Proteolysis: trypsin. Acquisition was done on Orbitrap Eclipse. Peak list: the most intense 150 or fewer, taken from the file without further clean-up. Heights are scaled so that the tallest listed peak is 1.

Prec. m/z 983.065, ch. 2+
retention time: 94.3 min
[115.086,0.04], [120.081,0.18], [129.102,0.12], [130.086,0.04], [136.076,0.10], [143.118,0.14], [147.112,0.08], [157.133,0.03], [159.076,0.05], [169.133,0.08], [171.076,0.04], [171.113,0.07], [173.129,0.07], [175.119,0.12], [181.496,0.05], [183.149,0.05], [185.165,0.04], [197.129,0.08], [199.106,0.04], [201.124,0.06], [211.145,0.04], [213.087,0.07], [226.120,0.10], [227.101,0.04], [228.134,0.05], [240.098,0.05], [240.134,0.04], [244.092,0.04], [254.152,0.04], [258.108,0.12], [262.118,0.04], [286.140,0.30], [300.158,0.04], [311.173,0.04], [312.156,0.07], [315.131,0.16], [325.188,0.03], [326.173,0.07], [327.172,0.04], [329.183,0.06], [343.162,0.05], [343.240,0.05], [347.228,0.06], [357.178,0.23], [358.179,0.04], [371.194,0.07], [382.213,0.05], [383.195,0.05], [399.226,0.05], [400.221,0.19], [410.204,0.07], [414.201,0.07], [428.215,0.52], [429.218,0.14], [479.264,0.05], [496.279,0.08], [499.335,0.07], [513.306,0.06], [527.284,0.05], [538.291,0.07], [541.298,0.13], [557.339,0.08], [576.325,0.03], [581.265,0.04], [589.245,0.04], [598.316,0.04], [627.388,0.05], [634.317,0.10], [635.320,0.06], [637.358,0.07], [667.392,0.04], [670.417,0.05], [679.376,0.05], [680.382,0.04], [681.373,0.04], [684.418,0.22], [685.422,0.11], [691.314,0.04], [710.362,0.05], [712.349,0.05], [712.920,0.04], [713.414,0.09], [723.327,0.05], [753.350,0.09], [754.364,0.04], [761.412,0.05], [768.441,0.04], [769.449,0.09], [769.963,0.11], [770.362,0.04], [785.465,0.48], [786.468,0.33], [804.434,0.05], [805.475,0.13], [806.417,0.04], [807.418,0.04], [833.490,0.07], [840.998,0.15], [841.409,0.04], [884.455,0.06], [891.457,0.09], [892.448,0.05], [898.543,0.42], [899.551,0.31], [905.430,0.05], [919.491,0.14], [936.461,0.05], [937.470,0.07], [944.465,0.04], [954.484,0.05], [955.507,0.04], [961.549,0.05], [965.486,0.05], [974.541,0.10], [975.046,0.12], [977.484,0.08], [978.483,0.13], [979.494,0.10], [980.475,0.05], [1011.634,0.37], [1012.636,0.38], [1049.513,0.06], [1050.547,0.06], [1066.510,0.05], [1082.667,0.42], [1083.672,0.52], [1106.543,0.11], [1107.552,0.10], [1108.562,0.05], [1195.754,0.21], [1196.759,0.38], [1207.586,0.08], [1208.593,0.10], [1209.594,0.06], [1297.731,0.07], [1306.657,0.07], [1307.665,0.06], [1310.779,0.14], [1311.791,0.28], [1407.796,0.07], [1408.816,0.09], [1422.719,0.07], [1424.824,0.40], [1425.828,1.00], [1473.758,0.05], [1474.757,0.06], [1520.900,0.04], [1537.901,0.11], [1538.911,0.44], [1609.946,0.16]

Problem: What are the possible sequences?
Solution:
* GLDAAINDLALITGQRPVK 99%

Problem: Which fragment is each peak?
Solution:
* 428.215 = b5
* 1083.672 = y10 13C
* 785.465 = y7
* 1082.667 = y10
* 898.543 = y8
* 1424.824 = y13
* 1012.636 = y9 13C
* 1011.634 = y9
* 786.468 = y7 13C
* 899.551 = y8 13C
* 286.140 = b3
* 357.178 = b4
* 684.418 = y6
* 1195.754 = y11
* 400.221 = a5
* 1310.779 = y12
* 429.218 = b5 13C
* 143.118 = a2
* 541.298 = b6
* 129.102 = y1-H2O
* 975.046 = p-NH3(2+) 13C
* 258.108 = internal DAA
* 1537.901 = y14
* 685.422 = y6 13C
* 974.541 = p-NH3(2+)
* 753.350 = b8-NH3
* 769.449 = y14(2+)
* 147.112 = y1
* 414.201 = internal AIND
* 371.194 = internal LDAA
* 937.470 = b10-NH3
* 1407.796 = y13-NH3
* 410.204 = b5-H2O
* 171.113 = b2
* 499.335 = y4
* 329.183 = a4
* 1050.547 = b11-NH3
* 513.306 = a6
* 343.240 = y3
* 343.162 = internal IND
* 954.484 = b10
* 627.388 = y5
* 1520.900 = y14-NH3
* 712.920 = y13(2+)
* 770.362 = b8
* 768.441 = y7-NH3
* 300.158 = internal LDA
* 130.086 = y1-NH3
* 667.392 = y6-NH3
* 358.179 = b4 13C

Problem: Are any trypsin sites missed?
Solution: No.

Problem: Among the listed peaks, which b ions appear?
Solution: b2, b3, b4, b5, b6, b8 and b10.

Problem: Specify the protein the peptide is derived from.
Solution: Large ribosomal subunit protein uL5c (KIW84_033537, A0A9D4XXV9, Pisum sativum), residues 112 to 130.